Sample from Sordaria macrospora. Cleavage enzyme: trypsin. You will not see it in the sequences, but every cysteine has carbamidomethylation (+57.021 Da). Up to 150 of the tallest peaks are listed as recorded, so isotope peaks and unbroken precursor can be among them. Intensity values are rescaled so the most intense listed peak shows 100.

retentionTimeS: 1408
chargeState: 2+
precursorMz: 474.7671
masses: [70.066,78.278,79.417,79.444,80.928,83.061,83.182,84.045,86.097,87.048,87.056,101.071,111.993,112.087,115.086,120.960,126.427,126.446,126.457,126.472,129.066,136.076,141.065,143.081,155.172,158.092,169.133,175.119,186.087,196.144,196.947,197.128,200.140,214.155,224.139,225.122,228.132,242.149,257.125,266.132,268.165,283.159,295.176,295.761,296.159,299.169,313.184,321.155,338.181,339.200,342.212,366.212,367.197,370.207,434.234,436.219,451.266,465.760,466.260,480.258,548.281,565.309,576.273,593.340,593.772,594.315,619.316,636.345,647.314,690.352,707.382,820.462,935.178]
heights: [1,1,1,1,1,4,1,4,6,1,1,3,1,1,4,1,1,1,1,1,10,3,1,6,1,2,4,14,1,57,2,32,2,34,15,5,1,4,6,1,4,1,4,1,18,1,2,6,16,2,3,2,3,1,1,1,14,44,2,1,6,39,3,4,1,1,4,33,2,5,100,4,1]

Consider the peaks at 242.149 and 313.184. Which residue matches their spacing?
gap=71.035; residue=alanine (A); residue mass=71.037

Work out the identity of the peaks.
m/z 707.382: y6
m/z 465.760: p-H2O(2+)
m/z 565.309: y4
m/z 214.155: a2
m/z 636.345: y5
m/z 296.159: b3-NH3
m/z 338.181: y2
m/z 224.139: b2-H2O
m/z 451.266: y3
m/z 175.119: y1
m/z 86.097: Imm-L/I
m/z 548.281: y4-NH3
m/z 257.125: int. AAN
m/z 321.155: y2-NH3
m/z 143.081: int. AA
m/z 690.352: y6-NH3
m/z 225.122: b2-NH3
m/z 619.316: y5-NH3
m/z 115.086: int. AA-CO
m/z 295.176: b3-H2O
m/z 820.462: y7
m/z 242.149: b2
m/z 593.340: b6-H2O
m/z 84.045: Imm-Q-NH3
m/z 136.076: Imm-Y
m/z 101.071: a1
m/z 367.197: b4-NH3
m/z 200.140: int. NI-CO
m/z 158.092: y1-NH3
m/z 366.212: b4-H2O
m/z 466.260: p-H2O(2+)+i
m/z 313.184: b3
m/z 370.207: int. IAAN
m/z 480.258: b5-H2O
m/z 186.087: int. AN
m/z 434.234: y3-NH3
m/z 299.169: int. ANI
m/z 228.132: int. NI
m/z 283.159: y4(2+)
m/z 87.056: Imm-N
m/z 112.087: Imm-R-NH3

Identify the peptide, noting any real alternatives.
QIAANIYR (firm)

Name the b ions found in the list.
b2 and b3.

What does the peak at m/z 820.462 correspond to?
Assignment for m/z 820.462: y7, i.e. the last 7 residues (IAANIYR), charge 1+.

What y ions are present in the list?
y1, y2, y3, y4, y5, y6 and y7.